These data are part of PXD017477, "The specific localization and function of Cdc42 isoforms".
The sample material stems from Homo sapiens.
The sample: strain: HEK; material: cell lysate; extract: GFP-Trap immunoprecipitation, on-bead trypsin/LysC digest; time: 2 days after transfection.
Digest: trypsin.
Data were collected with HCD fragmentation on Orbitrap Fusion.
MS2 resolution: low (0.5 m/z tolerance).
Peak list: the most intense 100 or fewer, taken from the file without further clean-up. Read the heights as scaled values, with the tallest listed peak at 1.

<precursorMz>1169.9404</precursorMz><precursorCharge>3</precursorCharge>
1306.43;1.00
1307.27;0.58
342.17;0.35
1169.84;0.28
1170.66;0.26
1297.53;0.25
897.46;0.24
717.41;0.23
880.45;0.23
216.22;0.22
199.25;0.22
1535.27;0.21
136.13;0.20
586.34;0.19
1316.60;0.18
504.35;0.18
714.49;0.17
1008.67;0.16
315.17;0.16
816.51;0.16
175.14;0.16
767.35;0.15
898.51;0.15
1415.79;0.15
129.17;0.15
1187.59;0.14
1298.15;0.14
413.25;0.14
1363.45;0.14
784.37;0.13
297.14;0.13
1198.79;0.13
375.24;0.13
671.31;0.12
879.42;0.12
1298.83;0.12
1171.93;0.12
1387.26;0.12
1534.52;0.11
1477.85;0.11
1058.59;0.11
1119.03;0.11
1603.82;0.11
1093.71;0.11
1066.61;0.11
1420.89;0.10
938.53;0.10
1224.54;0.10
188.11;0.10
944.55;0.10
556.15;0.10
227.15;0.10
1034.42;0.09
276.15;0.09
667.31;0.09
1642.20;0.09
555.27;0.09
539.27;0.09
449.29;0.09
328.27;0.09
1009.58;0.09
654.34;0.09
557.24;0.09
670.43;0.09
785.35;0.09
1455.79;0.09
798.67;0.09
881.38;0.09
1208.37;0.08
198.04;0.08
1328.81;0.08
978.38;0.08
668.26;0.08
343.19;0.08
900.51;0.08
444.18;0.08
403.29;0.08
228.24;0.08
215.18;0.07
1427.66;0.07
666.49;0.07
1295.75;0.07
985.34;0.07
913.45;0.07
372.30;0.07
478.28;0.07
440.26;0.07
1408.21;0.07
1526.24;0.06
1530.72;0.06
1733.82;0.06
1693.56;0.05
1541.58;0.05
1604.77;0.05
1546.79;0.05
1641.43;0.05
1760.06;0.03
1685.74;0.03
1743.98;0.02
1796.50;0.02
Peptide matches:
1. ILDVNDNIPVVENKVLEGMVEENQVNVEVTR (prob. 0.99)
Molecular formula: C150H251N41O53S
Error: +1.9 ppm
Intensity explained: 45%
Bonds covered: 20 of 30
Protein match: Desmoglein-2 (DSG2, Q14126)
Protein positions: 262-292
Taxon: Homo sapiens
Measured neutral mass: 3506.799 Da
Identified fragments: y1 = 175.14 | y3²⁺ = 188.11 | a2 = 199.25 | b2 = 227.15 | y2 = 276.15 | b3 = 342.17 | y3 = 375.24 | a4 = 413.25 | y4 = 504.35 | b5 = 555.27 | y5-NH3 = 586.34 | b6 = 670.43 | y6 = 717.41 | b7-NH3 = 767.35 | b7 = 784.37 | b7 13C = 785.35 | y7 = 816.51 | b8-H2O or b16-H2O²⁺ = 879.42 | b8-NH3 = 880.45 | b8-NH3 13C = 881.38 | b8 = 897.46 | b8 13C = 898.51 | y8 = 944.55 | y26³⁺ = 985.34 | y9 = 1058.59 | b10 = 1093.71 | y10 = 1187.59 | y21²⁺ = 1208.37 | y23²⁺ = 1306.43 | y11 = 1316.60 | b25-H2O²⁺ = 1387.26 | y12 = 1415.79 | y27²⁺ = 1534.52 | y14 = 1603.82 | y14 13C = 1604.77 | y29²⁺ = 1641.43